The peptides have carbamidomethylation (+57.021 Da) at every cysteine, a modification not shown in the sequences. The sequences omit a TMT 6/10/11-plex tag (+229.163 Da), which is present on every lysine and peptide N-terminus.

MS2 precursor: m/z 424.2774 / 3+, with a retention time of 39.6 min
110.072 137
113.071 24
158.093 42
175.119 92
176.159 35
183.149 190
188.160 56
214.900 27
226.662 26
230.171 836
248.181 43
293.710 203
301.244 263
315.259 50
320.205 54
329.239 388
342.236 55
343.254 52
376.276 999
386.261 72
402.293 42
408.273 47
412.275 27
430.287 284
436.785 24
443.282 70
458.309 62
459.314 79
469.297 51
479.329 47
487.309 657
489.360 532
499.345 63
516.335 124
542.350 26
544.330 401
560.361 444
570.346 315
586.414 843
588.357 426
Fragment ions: 376.28 y(1) | 586.41 y(3) | 230.17 intact tag | 487.31 b(3) | 489.36 y(2) | 560.36 a(4) | 588.36 b(4) | 329.24 b(1) | 570.35 b(4)-H2O | 430.29 b(2) | 301.24 a(1) | 293.71 y(3)(2+) | 459.31 a(3) | 342.24 y(4)(2+) | 469.30 b(3)-H2O | 402.29 a(2) | 412.28 b(2)-H2O
Proposed peptides: {"VTGTPPIK": "99%"}
PTMs: only the fixed ones
Chemical formula: C53[13C]8H105N11[15N]2O15
Calculated monoisotopic mass: 1269.8062 Da
Mass error: +3.3 ppm
Share of listed intensity explained: 78%
Bonds covered: 7 of 7
From protein: Titin (Ttn, A2ASS6)
Precursor neutral mass: 1269.810 Da
Stretches of unproven order: none

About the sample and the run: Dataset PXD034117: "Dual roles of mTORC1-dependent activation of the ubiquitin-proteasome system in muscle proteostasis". The origin of the sample is Mus musculus. Sample details: material: skeletal muscle. Peptides were produced with trypsin as the protease. Data acquired on Q Exactive HF.